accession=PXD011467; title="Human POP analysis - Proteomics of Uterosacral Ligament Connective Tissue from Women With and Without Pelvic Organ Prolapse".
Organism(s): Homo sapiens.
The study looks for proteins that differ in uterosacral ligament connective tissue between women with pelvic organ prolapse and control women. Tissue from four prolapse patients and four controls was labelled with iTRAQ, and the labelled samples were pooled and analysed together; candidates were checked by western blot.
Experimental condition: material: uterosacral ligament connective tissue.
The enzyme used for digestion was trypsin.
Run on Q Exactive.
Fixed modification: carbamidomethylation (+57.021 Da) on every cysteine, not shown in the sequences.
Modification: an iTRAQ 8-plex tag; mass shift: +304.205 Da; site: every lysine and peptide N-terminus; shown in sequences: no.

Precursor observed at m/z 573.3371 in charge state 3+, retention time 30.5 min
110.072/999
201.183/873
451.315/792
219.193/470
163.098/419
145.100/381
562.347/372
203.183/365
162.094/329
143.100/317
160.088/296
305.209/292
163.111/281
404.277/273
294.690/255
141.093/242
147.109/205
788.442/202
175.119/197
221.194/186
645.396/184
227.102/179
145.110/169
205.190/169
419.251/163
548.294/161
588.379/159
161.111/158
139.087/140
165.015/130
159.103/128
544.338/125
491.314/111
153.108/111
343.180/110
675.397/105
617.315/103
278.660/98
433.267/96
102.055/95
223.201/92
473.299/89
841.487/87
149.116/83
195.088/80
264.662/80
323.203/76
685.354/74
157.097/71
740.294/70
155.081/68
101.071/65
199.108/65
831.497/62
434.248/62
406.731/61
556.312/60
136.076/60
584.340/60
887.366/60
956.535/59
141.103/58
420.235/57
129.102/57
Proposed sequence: VSAPEVSVGHK
Match probability: 99%
Competing matches: none close
Mods: only the fixed ones | Precursor mass error: -5.2 ppm | Cleavages seen: 8 of 10 | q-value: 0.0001 | Species: Homo sapiens | Neutral mass: 1716.989 Da | Residues whose order the peaks leave open: P4-E5, S7-V8
What each peak is:
110.072/999 "imm. H"
201.183/873 "?"
451.315/792 "y(1)"
219.193/470 "?"
163.098/419 "?"
145.100/381 "?"
562.347/372 "b(3)"
203.183/365 "?"
162.094/329 "?"
143.100/317 "?"
160.088/296 "?"
305.209/292 "tag ion"
163.111/281 "?"
404.277/273 "b(1)"
294.690/255 "y(2) 2+"
141.093/242 "?"
147.109/205 "?"
788.442/202 "b(5)"
175.119/197 "?"
221.194/186 "?"
645.396/184 "y(3)"
227.102/179 "?"
145.110/169 "?"
205.190/169 "?"
419.251/163 "?"
548.294/161 "?"
588.379/159 "y(2)"
161.111/158 "?"
139.087/140 "?"
165.015/130 "?"
159.103/128 "?"
544.338/125 "b(3)-H2O"
491.314/111 "b(2)"
153.108/111 "?"
343.180/110 "?"
675.397/105 "?"
617.315/103 "?"
278.660/98 "?"
433.267/96 "?"
102.055/95 "imm. E"
223.201/92 "?"
473.299/89 "b(2)-H2O"
841.487/87 "?"
149.116/83 "?"
195.088/80 "?"
264.662/80 "?"
323.203/76 "y(3) 2+"
685.354/74 "?"
157.097/71 "?"
740.294/70 "?"
155.081/68 "?"
101.071/65 "?"
199.108/65 "?"
831.497/62 "y(5)"
434.248/62 "?"
406.731/61 "?"
556.312/60 "?"
136.076/60 "?"
584.340/60 "?"
887.366/60 "?"
956.535/59 "b(7)-H2O"
141.103/58 "?"
420.235/57 "?"
129.102/57 "?"